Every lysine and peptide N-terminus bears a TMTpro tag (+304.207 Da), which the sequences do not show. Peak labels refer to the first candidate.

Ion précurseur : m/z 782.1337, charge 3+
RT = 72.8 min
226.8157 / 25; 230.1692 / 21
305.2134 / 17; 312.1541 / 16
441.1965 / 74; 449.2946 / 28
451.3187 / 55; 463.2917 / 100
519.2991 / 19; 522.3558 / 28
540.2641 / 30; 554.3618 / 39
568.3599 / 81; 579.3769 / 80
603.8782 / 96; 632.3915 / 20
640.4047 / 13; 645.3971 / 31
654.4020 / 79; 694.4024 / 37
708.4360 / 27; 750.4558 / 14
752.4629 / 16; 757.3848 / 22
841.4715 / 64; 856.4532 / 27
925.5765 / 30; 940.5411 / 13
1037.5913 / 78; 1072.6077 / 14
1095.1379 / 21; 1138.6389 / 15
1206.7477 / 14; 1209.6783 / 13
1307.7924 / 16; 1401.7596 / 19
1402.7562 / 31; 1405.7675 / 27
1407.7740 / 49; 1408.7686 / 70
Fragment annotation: 305.2134 [cleaved tag], 451.3187 [y1], 463.2917 [b3 2+], 519.2991 [y7 2+], 522.3558 [y2], 568.3599 [b5 2+], 579.3769 [y3], 603.8782 [b6 2+], 645.3971 [b7-H2O 2+], 654.4020 [b7 2+], 694.4024 [y4], 752.4629 [b9 2+], 841.4715 [y5], 925.5765 [b3], 940.5411 [y6], 1037.5913 [y7], 1138.6389 [y8], 1206.7477 [b6], 1209.6783 [y9], 1307.7924 [b7]
Candidate: KGMPIATPVFDGAK
Est. probability: 99%
Chemical formula: C89[13C]21H181N19[15N]6O27S
Calculated monoisotopic mass: 2343.3806 Da
Cleavages seen: 10 of 13
Order not shown by the fragments: K1-M3, P4-I5

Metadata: For digestion, trypsin was used. The instrument was Orbitrap Fusion Lumos.